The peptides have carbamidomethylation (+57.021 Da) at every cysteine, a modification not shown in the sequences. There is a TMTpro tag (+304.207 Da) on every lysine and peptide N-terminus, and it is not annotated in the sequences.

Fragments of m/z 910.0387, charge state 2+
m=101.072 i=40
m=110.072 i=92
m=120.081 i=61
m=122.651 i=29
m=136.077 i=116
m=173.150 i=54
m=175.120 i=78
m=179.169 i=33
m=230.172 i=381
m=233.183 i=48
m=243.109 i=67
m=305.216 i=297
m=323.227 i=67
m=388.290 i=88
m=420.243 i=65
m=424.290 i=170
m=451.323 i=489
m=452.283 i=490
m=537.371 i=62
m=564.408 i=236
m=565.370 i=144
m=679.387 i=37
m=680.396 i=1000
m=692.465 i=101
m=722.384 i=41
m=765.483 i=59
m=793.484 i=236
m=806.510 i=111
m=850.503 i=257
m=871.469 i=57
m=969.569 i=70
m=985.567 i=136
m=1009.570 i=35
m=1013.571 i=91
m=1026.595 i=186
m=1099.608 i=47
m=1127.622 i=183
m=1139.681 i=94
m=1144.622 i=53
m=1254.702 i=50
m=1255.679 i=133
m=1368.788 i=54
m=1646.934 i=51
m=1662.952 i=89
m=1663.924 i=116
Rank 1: FLDIGYNQLK
ID confidence: confident
Chemical formula: C73[13C]14H137N15[15N]4O22 | Share of listed intensity explained: 77% | Bond coverage: 9 of 9 | Protein: Leucine-rich repeat transmembrane neuronal protein 1 (Lrrtm1, Q8K377) | Organism: Mus musculus | Order not fixed by the main ion series: none
Fragment annotation: 101.072 immonium Q; 120.081 immonium F; 136.077 immonium Y; 243.109 internal NQ; 305.216 whole tag; 424.290 a1+; 451.323 y1+; 452.283 b1+; 537.371 a2+; 564.408 y2+; 565.370 b2+; 680.396 b3+; 692.465 y3+; 765.483 a4+; 793.484 b4+; 806.510 y4+; 850.503 b5+; 969.569 y5+; 985.567 a6+; 1009.570 y6-NH3+; 1013.571 b6+; 1026.595 y6+; 1127.622 b7+; 1139.681 y7+; 1254.702 y8+; 1255.679 b8+

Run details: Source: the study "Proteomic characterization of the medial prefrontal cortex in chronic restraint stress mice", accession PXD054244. Species of origin: Mus musculus. Sample details: material: medial prefrontal cortex. Digestion enzyme: trypsin. Acquired on Orbitrap Fusion Lumos.